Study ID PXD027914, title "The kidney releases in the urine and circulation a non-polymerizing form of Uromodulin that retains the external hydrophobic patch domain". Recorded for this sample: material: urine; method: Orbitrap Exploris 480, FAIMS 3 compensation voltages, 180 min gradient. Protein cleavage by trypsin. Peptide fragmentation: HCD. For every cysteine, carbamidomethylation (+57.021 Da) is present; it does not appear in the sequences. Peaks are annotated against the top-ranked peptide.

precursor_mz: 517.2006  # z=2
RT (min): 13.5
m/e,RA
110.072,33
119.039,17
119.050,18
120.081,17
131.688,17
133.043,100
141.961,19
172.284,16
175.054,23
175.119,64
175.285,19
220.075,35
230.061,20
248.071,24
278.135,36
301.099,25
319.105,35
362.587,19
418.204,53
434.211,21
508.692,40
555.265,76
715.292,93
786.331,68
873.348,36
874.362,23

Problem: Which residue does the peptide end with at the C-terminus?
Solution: The residue is arginine (R).

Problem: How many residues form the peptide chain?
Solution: Length: 8 residues.

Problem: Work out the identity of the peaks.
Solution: 175.119 y1 | 418.204 y3 | 555.265 y4 | 278.135 y4(2+) | 715.292 y5 | 786.331 y6 | 248.071 b2 | 319.105 b3 | 230.061 b2-18 | 301.099 b3-18 | 133.043 a1 | 220.075 a2 | 508.692 prec-17(2+) | 110.072 imm H

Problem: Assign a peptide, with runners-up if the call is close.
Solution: CSACHNER, probability 99%

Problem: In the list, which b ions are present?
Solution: b2 and b3.

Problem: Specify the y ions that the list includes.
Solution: y1, y3, y4, y5 and y6.